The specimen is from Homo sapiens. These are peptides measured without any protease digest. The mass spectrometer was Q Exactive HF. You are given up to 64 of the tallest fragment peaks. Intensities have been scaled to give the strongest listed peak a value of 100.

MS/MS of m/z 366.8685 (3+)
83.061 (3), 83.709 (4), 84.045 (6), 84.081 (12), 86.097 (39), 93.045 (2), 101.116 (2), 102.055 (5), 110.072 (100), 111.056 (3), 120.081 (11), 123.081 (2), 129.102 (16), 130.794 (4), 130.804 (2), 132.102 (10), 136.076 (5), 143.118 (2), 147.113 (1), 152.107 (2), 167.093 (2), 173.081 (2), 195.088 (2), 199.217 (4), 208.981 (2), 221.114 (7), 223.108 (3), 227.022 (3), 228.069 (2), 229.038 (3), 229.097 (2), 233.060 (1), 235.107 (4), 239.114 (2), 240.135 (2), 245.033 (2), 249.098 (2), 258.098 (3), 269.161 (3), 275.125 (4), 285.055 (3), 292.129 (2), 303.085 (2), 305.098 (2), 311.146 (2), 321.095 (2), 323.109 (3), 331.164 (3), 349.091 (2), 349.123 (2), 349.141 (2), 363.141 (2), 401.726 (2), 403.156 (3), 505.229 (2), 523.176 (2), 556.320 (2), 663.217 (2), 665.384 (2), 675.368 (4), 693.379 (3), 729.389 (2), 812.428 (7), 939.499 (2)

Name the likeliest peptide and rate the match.
HHNRAITHL (99%)

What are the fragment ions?
immonium H 110.072, immonium L/I 86.097, y1 132.102, b7-H2O 812.428, b2 275.125, y2 269.161, b6 729.389, internal TH 239.114, b3²⁺ 195.088